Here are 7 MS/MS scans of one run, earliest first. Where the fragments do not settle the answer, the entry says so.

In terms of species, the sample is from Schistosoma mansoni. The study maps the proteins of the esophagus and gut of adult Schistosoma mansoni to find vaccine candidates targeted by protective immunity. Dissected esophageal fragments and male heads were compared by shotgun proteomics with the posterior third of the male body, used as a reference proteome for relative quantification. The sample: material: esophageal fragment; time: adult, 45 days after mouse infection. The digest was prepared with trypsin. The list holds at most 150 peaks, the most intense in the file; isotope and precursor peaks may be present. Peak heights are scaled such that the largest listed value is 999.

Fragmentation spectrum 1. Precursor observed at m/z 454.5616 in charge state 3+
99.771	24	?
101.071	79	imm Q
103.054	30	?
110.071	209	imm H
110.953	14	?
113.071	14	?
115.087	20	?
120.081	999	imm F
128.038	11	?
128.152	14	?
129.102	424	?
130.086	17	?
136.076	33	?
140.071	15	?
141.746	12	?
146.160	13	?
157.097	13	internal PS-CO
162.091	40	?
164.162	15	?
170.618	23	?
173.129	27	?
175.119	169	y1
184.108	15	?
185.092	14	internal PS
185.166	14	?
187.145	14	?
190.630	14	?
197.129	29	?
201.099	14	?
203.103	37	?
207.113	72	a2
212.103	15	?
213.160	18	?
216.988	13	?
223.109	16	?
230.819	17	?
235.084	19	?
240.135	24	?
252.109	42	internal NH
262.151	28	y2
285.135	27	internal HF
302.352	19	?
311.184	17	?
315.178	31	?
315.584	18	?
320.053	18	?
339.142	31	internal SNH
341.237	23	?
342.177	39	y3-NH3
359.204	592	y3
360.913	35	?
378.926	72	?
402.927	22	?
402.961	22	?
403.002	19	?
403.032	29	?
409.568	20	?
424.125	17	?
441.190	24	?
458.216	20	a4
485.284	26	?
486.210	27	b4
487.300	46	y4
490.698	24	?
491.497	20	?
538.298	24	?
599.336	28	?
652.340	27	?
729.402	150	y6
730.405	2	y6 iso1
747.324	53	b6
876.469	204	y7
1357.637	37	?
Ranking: {"FSNHFNQKPSR": "99%"}

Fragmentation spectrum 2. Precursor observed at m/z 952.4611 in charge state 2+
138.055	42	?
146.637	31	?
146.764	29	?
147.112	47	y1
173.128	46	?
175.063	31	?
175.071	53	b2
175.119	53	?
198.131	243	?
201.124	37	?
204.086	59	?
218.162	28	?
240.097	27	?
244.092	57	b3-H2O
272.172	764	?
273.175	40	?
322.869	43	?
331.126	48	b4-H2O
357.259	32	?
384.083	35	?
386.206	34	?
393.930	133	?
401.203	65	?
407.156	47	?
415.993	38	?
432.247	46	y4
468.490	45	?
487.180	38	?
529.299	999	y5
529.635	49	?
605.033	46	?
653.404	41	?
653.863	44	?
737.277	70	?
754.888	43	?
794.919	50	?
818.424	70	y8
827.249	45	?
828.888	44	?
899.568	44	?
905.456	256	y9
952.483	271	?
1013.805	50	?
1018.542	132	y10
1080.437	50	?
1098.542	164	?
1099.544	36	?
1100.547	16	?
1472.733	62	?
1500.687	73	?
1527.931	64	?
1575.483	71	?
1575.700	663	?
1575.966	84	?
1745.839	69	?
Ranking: {"SSSSSSSYLLSSTTPPTSK": "90%"}

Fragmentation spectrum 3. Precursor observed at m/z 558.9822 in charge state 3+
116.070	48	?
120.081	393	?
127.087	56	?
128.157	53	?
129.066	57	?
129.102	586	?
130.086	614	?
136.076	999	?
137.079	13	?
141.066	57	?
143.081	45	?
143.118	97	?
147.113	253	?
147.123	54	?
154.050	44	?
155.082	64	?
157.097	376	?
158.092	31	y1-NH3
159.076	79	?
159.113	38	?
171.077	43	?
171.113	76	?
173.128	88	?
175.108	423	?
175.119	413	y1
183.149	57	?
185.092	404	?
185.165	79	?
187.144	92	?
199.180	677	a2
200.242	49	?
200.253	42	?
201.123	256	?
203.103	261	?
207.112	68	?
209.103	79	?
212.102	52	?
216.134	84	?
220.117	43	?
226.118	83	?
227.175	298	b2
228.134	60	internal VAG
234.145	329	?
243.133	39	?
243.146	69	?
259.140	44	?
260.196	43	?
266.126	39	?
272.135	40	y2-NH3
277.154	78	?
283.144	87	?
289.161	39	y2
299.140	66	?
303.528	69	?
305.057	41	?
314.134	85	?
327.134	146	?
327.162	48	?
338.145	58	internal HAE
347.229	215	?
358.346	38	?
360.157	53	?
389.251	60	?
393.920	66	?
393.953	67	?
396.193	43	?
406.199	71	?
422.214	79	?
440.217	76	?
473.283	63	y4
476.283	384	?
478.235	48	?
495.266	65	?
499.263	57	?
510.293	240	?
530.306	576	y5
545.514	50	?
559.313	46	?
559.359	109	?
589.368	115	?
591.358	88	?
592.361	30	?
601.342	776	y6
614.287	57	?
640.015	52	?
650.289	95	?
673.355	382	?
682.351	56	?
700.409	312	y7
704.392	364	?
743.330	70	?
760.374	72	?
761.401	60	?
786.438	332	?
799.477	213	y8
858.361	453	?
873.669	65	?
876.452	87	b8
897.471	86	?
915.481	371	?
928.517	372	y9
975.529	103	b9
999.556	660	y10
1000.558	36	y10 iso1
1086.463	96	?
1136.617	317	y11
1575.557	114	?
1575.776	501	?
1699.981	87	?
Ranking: {"LLSPQHAEVVAGALNR": "99%"}

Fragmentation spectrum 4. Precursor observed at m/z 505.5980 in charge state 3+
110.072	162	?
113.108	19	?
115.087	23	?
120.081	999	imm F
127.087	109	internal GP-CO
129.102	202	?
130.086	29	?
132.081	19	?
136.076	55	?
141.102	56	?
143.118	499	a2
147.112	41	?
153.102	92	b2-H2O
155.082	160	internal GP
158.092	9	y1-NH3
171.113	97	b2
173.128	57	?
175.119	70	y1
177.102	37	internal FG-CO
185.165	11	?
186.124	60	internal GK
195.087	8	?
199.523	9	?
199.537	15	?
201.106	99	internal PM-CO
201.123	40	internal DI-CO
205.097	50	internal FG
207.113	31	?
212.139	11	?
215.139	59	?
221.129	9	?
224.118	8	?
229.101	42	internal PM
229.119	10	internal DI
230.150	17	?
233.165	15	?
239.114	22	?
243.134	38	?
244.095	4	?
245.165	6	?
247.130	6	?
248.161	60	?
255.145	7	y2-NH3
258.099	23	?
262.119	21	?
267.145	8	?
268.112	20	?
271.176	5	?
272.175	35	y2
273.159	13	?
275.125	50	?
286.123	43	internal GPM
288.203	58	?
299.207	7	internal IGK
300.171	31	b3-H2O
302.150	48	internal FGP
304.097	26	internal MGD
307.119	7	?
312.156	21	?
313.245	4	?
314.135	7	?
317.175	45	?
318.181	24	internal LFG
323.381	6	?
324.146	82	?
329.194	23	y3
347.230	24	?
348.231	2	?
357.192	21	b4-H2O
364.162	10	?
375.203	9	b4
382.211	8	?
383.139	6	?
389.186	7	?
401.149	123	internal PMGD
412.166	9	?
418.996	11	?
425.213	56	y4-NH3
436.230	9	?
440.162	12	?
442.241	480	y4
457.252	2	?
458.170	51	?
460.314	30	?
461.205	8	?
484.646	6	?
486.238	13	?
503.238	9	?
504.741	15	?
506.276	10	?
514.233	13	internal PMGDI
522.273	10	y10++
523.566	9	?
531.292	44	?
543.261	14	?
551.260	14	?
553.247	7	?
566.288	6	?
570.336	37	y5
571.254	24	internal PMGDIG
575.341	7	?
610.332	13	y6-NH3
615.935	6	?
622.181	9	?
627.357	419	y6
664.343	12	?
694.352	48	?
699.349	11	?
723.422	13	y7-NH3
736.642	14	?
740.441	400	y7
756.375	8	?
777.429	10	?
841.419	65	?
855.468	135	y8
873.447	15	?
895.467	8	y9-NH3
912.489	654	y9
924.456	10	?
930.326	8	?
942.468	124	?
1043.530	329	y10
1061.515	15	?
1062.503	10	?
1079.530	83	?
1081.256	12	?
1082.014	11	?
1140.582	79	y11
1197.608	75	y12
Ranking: {"GLFGPMGDIGKP[+15.9949]GPR": "99%"}

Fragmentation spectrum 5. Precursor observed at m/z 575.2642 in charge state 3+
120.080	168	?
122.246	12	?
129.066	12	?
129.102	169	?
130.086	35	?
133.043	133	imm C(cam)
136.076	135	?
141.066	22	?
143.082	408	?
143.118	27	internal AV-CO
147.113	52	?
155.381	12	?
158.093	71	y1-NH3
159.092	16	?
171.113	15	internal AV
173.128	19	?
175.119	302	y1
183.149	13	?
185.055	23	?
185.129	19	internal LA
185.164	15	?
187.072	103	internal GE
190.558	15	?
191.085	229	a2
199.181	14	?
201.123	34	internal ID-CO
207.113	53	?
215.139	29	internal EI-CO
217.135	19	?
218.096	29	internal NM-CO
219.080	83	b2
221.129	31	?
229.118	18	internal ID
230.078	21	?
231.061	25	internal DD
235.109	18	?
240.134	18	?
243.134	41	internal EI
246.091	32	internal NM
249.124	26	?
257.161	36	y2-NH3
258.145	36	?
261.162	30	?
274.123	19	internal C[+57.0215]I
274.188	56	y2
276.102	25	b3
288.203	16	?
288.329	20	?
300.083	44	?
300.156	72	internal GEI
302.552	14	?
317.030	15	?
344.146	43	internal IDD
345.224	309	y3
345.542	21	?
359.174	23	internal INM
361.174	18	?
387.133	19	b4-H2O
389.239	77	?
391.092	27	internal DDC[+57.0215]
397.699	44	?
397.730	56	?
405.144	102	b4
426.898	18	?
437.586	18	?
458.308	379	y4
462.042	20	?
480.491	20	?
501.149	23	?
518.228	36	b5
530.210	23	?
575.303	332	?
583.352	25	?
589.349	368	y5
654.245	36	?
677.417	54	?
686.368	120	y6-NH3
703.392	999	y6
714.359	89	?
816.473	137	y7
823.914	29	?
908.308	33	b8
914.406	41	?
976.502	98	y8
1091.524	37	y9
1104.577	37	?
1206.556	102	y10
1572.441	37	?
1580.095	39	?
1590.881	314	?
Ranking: {"SMGEIDDC[+57.0215]INMLAVR": "99%"}

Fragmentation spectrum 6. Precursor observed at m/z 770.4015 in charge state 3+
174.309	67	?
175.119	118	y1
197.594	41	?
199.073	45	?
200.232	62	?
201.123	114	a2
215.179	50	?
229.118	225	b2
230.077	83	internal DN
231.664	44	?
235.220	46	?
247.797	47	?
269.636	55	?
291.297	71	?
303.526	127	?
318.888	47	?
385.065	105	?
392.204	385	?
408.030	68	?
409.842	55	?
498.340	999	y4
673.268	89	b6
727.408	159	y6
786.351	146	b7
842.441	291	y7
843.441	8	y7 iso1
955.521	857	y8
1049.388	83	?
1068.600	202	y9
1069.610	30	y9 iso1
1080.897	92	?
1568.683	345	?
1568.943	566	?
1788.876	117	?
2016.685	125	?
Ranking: {"VEEADELIDNLIIDNDPILR": "90%"}

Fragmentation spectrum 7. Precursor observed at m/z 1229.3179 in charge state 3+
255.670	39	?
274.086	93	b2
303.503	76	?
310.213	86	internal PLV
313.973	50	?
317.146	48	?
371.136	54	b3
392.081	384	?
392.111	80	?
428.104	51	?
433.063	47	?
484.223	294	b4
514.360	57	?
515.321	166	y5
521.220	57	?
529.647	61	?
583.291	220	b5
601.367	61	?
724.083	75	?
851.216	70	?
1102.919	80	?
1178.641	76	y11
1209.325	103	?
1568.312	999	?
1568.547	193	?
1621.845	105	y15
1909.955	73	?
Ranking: {"[+42.0106]-AC[+57.0215]PLVINKNSVKALAAWWLSNESSLNYVGLTPK": "60%"}